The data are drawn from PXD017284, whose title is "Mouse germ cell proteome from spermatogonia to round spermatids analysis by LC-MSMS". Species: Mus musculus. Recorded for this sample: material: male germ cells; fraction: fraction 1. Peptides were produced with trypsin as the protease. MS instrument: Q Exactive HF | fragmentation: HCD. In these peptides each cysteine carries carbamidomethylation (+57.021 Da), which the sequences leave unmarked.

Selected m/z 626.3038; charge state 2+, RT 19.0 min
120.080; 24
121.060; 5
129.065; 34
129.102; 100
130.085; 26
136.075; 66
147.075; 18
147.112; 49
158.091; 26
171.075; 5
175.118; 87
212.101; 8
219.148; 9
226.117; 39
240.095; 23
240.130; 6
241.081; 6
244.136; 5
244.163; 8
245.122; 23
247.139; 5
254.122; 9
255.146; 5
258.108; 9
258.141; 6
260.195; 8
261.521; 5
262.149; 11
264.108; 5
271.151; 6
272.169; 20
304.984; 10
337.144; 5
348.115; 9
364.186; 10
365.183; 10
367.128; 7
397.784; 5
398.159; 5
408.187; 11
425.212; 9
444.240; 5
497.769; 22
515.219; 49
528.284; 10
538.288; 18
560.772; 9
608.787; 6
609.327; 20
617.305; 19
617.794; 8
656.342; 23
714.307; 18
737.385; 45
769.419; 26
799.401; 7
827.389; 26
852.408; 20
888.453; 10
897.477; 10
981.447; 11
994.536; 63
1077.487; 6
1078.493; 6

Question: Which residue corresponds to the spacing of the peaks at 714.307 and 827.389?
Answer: Here the gap is 113.082, a match for leucine or isoleucine (L/I) with its residue mass of 113.084.

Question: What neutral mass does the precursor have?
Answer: In daltons, 1250.593, from (m/z − 1.00728) × 2.

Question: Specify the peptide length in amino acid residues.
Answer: Length: 11 residues.

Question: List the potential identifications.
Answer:
1. GGREDQALYSR [near certain]

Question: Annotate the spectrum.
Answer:
* 175.118 = y1
* 136.075 = imm Y
* 515.219 = b5
* 737.385 = y6
* 827.389 = b8
* 158.091 = y1-NH3
* 245.122 = y2-NH3
* 852.408 = y7
* 609.327 = y5
* 617.305 = parent-H2O^2
* 538.288 = y4
* 714.307 = b7
* 262.149 = y2
* 981.447 = y8
* 408.187 = y3-NH3
* 258.108 = b5^2
* 425.212 = y3
* 560.772 = y9-NH3^2
* 254.122 = b3-NH3
* 617.794 = parent-NH3^2
* 799.401 = a8
* 271.151 = b3
* 1078.493 = b10 iso1
* 1077.487 = b10
* 244.136 = y2-H2O

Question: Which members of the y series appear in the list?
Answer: y1, y2, y3, y4, y5, y6, y7 and y8.

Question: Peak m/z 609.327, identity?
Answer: m/z 609.327 is labelled y5, which refers to the last 5 residues (ALYSR), charge 1+.

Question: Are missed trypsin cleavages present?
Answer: Yes: after R3 (1 in all).

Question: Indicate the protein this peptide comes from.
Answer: 5-hydroxymethyl-dUMP N-hydrolase (Dnph1, Q80VJ3), residues 20 to 30.